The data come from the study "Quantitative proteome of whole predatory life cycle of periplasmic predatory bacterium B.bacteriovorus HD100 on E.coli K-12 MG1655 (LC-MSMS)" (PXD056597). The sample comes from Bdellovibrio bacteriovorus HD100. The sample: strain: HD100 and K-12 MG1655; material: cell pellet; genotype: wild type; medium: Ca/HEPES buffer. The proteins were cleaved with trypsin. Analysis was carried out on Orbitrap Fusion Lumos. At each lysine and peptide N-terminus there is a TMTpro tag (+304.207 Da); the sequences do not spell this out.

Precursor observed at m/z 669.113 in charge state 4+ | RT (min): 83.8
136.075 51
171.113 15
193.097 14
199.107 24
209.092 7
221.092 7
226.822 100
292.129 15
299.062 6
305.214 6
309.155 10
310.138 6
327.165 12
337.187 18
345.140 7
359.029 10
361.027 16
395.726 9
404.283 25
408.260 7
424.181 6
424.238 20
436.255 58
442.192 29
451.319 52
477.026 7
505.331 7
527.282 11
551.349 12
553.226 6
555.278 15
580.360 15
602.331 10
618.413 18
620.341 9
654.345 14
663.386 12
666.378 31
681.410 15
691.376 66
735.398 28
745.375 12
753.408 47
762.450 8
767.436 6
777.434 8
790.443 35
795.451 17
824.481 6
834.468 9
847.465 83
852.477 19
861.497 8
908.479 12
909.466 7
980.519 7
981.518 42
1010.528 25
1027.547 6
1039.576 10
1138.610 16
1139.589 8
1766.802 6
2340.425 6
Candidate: VFDSVEPTQDIVIMNTEK (high, 99%)
Elemental formula: C106[13C]14H195N23[15N]4O38S
Theoretical neutral mass: 2672.4228 Da
Matched intensity: 37%
Backbone bonds with an ion: 11 of 17
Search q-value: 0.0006
Protein match: EfeO-type cupredoxin-like domain-containing protein (Bd0792, Q6MPQ5)
Protein positions: 44-61
Ion assignments: y1 at 451.32; b4 at 753.41; b6 at 981.52; b3 at 666.38; PTQD internal at 442.19; b4-H2O at 735.40; b1 at 404.28; b5 at 852.48; y4 at 795.45; PTQDI internal at 555.28; y2 at 580.36; y3 at 681.41; PTQDIV internal at 654.35; y5-H2O at 908.48; b2 at 551.35; PTQ internal at 327.17; PTQ-H2O internal at 309.16; y6 at 1039.58; b5-H2O at 834.47; y4-H2O at 777.43; y5-NH3 at 909.47; TQD internal at 345.14; whole tag at 305.21; a5 at 824.48